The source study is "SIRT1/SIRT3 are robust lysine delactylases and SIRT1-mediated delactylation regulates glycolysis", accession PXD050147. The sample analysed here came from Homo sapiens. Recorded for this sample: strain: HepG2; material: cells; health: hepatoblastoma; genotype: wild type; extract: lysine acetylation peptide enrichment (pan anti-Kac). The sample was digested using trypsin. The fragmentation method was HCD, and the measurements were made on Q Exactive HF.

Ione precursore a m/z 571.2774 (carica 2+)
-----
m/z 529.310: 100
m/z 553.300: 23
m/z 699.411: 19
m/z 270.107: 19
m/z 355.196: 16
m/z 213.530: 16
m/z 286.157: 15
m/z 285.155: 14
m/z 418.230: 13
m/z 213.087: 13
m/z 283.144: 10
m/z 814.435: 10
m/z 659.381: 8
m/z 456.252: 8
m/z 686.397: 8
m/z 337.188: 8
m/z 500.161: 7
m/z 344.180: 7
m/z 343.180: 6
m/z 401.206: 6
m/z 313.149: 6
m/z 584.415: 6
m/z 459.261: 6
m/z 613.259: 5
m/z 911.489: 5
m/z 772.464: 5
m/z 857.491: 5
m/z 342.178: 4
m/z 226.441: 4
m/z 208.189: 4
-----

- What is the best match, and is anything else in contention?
  1. DDPDGIPSK[Acetyl]R (0.99)

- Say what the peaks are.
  {"PDG internal": 270.11, "PSK[Acetyl]-H2O internal": 337.19, "PSK[Acetyl] internal": 355.20, "y8++": 456.25, "b5": 500.16, "y4": 529.31, "y6": 699.41, "y7": 814.44, "y8": 911.49}

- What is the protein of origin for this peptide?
  Zinc finger MIZ domain-containing protein 1 (ZMIZ1, Q9ULJ6), residues 835 to 844.

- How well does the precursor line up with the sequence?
  From the calculated m/z, 571.2778, an error of -0.8 ppm follows.

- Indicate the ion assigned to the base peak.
  Peak at m/z 529.310, assigned y4: the last 4 residues (PSKR), charge 1+.

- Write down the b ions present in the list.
  b5.